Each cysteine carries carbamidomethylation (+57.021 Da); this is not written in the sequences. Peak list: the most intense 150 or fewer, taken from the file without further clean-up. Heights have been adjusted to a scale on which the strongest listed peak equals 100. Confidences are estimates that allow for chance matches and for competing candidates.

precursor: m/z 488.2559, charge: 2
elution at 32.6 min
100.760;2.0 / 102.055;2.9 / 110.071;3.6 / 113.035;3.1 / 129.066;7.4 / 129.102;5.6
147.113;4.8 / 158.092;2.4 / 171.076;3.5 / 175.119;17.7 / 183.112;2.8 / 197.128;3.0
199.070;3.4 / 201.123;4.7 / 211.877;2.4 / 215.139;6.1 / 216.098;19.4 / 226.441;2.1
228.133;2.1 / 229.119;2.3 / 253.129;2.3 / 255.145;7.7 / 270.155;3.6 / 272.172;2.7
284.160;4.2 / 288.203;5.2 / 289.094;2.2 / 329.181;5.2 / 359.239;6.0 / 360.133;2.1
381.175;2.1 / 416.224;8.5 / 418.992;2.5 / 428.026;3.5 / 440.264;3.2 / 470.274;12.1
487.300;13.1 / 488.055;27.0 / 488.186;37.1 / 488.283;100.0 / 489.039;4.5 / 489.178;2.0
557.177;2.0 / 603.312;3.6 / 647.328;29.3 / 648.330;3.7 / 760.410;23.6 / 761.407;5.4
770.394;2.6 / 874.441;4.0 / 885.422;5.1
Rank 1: TNLCQAIR [firm]
Calculated mass: 974.4967 Da; Mass error: +0.5 ppm; Backbone bonds with an ion: 5 of 7; Neutral mass: 974.497 Da
Ion assignments:
158.092	y(1)-NH3
175.119	y(1)
199.070	b(2)-NH3
216.098	b(2)
228.133	NL internal
288.203	y(2)
289.094	CQ internal
329.181	b(3)
359.239	y(3)
360.133	CQA internal
470.274	y(4)-NH3
647.328	y(5)
648.330	y(5) 13C
760.410	y(6)
761.407	y(6) 13C

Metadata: Enzyme: trypsin.